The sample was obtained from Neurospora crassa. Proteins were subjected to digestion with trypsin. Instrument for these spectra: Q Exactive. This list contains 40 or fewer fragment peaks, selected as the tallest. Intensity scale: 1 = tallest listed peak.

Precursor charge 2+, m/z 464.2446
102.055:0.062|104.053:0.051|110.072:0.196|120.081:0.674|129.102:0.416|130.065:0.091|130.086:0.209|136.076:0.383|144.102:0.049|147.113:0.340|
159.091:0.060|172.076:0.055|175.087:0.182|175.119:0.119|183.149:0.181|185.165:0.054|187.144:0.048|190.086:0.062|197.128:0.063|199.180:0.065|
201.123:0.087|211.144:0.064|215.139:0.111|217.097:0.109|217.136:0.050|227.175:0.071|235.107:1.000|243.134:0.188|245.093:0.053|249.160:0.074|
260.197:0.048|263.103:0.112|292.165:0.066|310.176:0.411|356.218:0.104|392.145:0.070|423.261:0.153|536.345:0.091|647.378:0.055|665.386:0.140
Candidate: DFEILYK (secure, 99%)
Calculated mass: 926.4749 Da
Bonds covered: 5 of 6
From protein: Uncharacterized protein (NCU02742, Q7SGA8)
Organism: Neurospora crassa
Residues the ladder does not order: D1-F2
Fragment annotation:
102.055	E immonium
120.081	F immonium
129.102	y1-18
130.086	y1-17
136.076	Y immonium
147.113	y1
199.180	int(IL-28)
215.139	int(EI-28)
227.175	int(IL)
235.107	a2
243.134	int(EI)
245.093	b2-18
263.103	b2
292.165	y2-18
310.176	y2
356.218	int(EIL)
392.145	b3
423.261	y3
536.345	y4
647.378	y5-18
665.386	y5